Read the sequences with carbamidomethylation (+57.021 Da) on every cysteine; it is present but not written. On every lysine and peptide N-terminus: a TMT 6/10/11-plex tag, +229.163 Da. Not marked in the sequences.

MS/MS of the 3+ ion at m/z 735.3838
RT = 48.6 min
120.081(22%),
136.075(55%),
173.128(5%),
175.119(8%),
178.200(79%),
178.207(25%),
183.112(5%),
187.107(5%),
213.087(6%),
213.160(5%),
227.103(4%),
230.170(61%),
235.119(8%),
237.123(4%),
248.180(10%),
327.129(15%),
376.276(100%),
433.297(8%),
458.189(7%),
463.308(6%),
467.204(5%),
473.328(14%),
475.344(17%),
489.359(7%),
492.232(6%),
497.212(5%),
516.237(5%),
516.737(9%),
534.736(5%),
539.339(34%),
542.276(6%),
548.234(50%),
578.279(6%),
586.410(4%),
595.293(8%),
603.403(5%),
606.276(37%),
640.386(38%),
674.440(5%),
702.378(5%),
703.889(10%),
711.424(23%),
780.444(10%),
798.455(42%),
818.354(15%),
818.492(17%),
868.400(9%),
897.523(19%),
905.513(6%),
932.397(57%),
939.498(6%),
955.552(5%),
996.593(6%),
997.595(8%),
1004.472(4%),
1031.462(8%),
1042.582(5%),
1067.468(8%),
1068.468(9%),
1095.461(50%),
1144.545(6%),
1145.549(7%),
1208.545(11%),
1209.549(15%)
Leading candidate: DM(ox)NPDNYLVVSATYK
Match probability: 99%
Modified residues: oxidation on M2
Formula: C92[13C]8H156N20[15N]2O31S
Calculated monoisotopic mass: 2203.1237 Da
Precursor error: +2.7 ppm
Bond coverage: 12 of 14
Precursor neutral mass: 2203.130 Da
Order taken from the database: D1-M2, P4-D5
Annotated peaks:
120.081(22%) [?],
136.075(55%) [immonium Y],
173.128(5%) [?],
175.119(8%) [?],
178.200(79%) [?],
178.207(25%) [?],
183.112(5%) [?],
187.107(5%) [internal VS],
213.087(6%) [internal PD],
213.160(5%) [internal LV],
227.103(4%) [?],
230.170(61%) [cleaved tag],
235.119(8%) [?],
237.123(4%) [?],
248.180(10%) [?],
327.129(15%) [internal NPD],
376.276(100%) [y1],
433.297(8%) [?],
458.189(7%) [?],
463.308(6%) [?],
467.204(5%) [?],
473.328(14%) [?],
475.344(17%) [?],
489.359(7%) [?],
492.232(6%) [b2],
497.212(5%) [?],
516.237(5%) [?],
516.737(9%) [?],
534.736(5%) [?],
539.339(34%) [y2],
542.276(6%) [b3-CH4SO],
548.234(50%) [?],
578.279(6%) [a3],
586.410(4%) [?],
595.293(8%) [?],
603.403(5%) [?],
606.276(37%) [b3],
640.386(38%) [y3],
674.440(5%) [?],
702.378(5%) [?],
703.889(10%) [?],
711.424(23%) [y4],
780.444(10%) [y5-H2O],
798.455(42%) [y5],
818.354(15%) [b5],
818.492(17%) [?],
868.400(9%) [b6-CH4SO],
897.523(19%) [y6],
905.513(6%) [?],
932.397(57%) [b6],
939.498(6%) [?],
955.552(5%) [?],
996.593(6%) [y7],
997.595(8%) [?],
1004.472(4%) [?],
1031.462(8%) [b7-CH4SO],
1042.582(5%) [?],
1067.468(8%) [a7],
1068.468(9%) [a7 M+1],
1095.461(50%) [b7],
1144.545(6%) [b8-CH4SO],
1145.549(7%) [b8-CH4SO M+1],
1208.545(11%) [b8],
1209.549(15%) [b8 M+1]

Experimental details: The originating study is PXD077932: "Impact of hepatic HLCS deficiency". This one is from Mus musculus. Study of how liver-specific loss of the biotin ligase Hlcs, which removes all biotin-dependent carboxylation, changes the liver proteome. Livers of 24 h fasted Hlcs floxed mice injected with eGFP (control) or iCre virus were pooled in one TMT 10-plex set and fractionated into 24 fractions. Conditions of this sample: run type: fraction series; material: liver; genotype: Hlcs floxed; time: 24 h fasted; tmt mix: eGFP-injected control and iCre-injected Hlcs liver knockout; fraction: 2. For digestion, trypsin was used. Fragmentation was carried out by HCD, with Orbitrap Fusion Lumos as the instrument.